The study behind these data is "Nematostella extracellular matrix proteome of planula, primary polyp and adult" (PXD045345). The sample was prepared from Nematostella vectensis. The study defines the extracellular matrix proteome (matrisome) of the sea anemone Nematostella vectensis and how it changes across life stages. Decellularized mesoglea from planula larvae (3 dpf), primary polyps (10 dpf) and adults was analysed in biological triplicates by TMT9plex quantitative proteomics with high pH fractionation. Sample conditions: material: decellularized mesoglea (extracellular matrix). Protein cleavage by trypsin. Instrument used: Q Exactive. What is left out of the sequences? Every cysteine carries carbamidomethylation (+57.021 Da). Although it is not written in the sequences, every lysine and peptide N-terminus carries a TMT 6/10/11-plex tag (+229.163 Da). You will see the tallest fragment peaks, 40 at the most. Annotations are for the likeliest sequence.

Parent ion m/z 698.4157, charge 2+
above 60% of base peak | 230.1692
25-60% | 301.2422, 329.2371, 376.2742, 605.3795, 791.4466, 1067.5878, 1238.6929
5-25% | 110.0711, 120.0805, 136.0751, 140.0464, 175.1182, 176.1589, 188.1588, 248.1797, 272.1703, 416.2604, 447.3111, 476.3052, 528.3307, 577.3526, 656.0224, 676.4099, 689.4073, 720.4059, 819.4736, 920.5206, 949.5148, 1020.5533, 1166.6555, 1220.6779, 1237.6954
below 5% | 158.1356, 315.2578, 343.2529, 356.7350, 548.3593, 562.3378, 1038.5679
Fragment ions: y1 (376.2742) | y2 (447.3111) | y3 (548.3593) | y4 (605.3795) | y5 (720.4059) | y6 (819.4736) | y7 (920.5206) | y8 (1067.5878) | b1 (329.2371) | b2 (476.3052) | b3 (577.3526) | b5 (791.4466) | b7 (949.5148) | b8 (1020.5533) | a1 (301.2422) | precursor-H2O²⁺ (689.4073) | Imm-F (120.0805) | whole tag (230.1692)
ID: VFTVDGTAK (high, 99%)
Mods: only the fixed ones; Mass error: -0.5 ppm; Cleavages seen: 8 of 8; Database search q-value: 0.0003; Protein: Calx-beta domain-containing protein (NEMVEDRAFT_v1g107201, A7S789); Species: Nematostella vectensis